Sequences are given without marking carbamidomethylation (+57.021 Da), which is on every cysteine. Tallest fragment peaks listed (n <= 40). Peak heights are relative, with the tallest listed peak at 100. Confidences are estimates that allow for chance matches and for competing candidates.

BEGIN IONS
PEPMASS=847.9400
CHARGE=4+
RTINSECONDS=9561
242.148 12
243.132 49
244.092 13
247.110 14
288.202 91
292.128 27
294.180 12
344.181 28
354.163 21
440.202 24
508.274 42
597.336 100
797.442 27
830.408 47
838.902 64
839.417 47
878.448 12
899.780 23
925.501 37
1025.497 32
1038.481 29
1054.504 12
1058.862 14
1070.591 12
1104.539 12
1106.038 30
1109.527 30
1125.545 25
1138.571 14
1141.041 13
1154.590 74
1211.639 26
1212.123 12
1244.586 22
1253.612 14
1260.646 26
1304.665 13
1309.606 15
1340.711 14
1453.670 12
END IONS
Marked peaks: 288.202 y2 | 597.336 y5 | 797.442 y7 | 925.501 y8 | 1106.038 y19^2 | 1154.590 y20^2 | 1260.646 y22^2 | 292.128 SGF internal
Peptide: TLSGFSSTSVLPHTGYIYHSDIVQSLPPDLR selected as M+1, tentative

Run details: Biological source: Homo sapiens. Experimental condition: material: cultured cells; medium: RPMI 1640 with 10% fetal calf serum. Cleavage enzyme: trypsin. The fragmentation method was HCD.